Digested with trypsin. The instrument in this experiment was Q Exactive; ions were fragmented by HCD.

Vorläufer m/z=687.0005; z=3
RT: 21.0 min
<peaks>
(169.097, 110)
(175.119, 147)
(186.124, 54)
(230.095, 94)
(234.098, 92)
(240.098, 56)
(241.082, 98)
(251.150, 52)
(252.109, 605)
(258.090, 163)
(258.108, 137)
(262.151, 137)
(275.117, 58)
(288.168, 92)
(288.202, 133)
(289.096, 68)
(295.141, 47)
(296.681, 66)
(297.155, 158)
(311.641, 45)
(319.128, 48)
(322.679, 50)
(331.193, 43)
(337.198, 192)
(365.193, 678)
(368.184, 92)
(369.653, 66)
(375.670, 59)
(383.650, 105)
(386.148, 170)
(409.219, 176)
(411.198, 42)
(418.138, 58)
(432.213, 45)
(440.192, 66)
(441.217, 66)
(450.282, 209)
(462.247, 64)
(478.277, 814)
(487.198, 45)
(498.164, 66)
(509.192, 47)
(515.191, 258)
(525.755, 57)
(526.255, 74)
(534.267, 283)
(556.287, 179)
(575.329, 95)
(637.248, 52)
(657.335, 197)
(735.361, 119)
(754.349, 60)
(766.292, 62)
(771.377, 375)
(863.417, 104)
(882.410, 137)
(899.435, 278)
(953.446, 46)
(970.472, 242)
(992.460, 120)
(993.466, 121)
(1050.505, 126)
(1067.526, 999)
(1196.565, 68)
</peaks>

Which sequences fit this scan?
GGHILPC(cam)QEPAQNTFFSR
Posterior probability: 0.99

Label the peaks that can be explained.
- PA internal, 169.097
- y1, 175.119
- PC(cam)-CO internal, 230.095
- b3-H2O, 234.098
- QE-H2O internal, 240.098
- HI internal, 251.150
- b3, 252.109
- PC(cam) internal, 258.090
- QE internal, 258.108
- y2, 262.151
- b6 2+, 288.168
- C(cam)Q internal, 289.096
- PAQ internal, 297.155
- a4, 337.198
- b4, 365.193
- b7 2+, 368.184
- PC(cam)Q internal, 386.148
- y3, 409.219
- PAQN internal, 411.198
- C(cam)QE internal, 418.138
- b8 2+, 432.213
- y7-H2O 2+, 441.217
- a5, 450.282
- b5, 478.277
- PC(cam)QE internal, 515.191
- y9-NH3 2+, 525.755
- y9-NH3 2+ isotope, 526.255
- y9 2+, 534.267
- y4, 556.287
- b6, 575.329
- y5, 657.335
- b7, 735.361
- y6-NH3, 754.349
- y6, 771.377
- b8, 863.417
- y7-NH3, 882.410
- y7, 899.435
- y8-NH3, 953.446
- y8, 970.472
- b9, 992.460
- b9 isotope, 993.466
- y9-NH3, 1050.505
- y9, 1067.526
- y10, 1196.565

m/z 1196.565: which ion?
m/z 1196.565 is labelled y10, which refers to the last 10 residues (EPAQNTFFSR), charge 1+.

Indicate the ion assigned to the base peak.
The signal at m/z 1067.526 is annotated y9: the last 9 residues (PAQNTFFSR), charge 1+.

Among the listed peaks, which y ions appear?
y1, y2, y3, y4, y5, y6, y7, y8, y9 and y10.